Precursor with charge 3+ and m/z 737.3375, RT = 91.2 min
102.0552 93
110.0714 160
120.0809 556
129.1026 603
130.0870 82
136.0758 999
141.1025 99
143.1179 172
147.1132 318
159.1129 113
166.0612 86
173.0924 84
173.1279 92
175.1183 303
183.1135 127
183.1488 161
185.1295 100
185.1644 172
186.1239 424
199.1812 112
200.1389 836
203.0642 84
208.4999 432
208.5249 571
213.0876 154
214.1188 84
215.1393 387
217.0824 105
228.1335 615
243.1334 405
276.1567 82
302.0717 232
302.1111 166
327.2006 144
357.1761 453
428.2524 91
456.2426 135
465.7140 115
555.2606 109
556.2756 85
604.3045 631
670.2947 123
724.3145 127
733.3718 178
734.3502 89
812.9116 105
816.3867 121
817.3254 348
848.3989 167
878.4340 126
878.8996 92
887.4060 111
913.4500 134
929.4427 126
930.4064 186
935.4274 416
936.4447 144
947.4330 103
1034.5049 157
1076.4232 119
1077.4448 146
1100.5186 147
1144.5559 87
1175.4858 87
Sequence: NVKPDEYTYGLLM(+15.99)DTC(+57.02)FK
Estimated confidence: high
Modified residues: oxidation on M13 and carbamidomethylation on C16; Formula: C98H148N22O32S2; Calculated mass: 2209.0071 Da; Mass error: -7.4 ppm; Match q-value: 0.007; Stretches of unproven order: N1-V2, K3-T8, G10-L11, C16-F17
Peak assignments:
102.0552 93 imm. E
110.0714 160 unknown
120.0809 556 imm. F
129.1026 603 y1-H2O
130.0870 82 y1-NH3
136.0758 999 imm. Y
141.1025 99 unknown
143.1179 172 unknown
147.1132 318 y1
159.1129 113 unknown
166.0612 86 unknown
173.0924 84 unknown
173.1279 92 unknown
175.1183 303 unknown
183.1135 127 unknown
183.1488 161 unknown
185.1295 100 unknown
185.1644 172 unknown
186.1239 424 a2
199.1812 112 unknown
200.1389 836 unknown
203.0642 84 unknown
208.4999 432 unknown
208.5249 571 unknown
213.0876 154 unknown
214.1188 84 b2
215.1393 387 unknown
217.0824 105 unknown
228.1335 615 unknown
243.1334 405 unknown
276.1567 82 unknown
302.0717 232 unknown
302.1111 166 unknown
327.2006 144 unknown
357.1761 453 unknown
428.2524 91 unknown
456.2426 135 unknown
465.7140 115 y7++
555.2606 109 y4
556.2756 85 unknown
604.3045 631 unknown
670.2947 123 y5
724.3145 127 unknown
733.3718 178 unknown
734.3502 89 unknown
812.9116 105 unknown
816.3867 121 unknown
817.3254 348 y6
848.3989 167 unknown
878.4340 126 unknown
878.8996 92 b15++
887.4060 111 unknown
913.4500 134 unknown
929.4427 126 b8-H2O
930.4064 186 y7
935.4274 416 unknown
936.4447 144 unknown
947.4330 103 b8
1034.5049 157 unknown
1076.4232 119 unknown
1077.4448 146 unknown
1100.5186 147 y9
1144.5559 87 unknown
1175.4858 87 unknown

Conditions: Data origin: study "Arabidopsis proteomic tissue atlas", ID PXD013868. The sample was sourced from Arabidopsis thaliana. Sample conditions: strain: Columbia-0; genotype: wild type. Digestion: trypsin. Fragmentation: HCD; instrument: Q Exactive HF.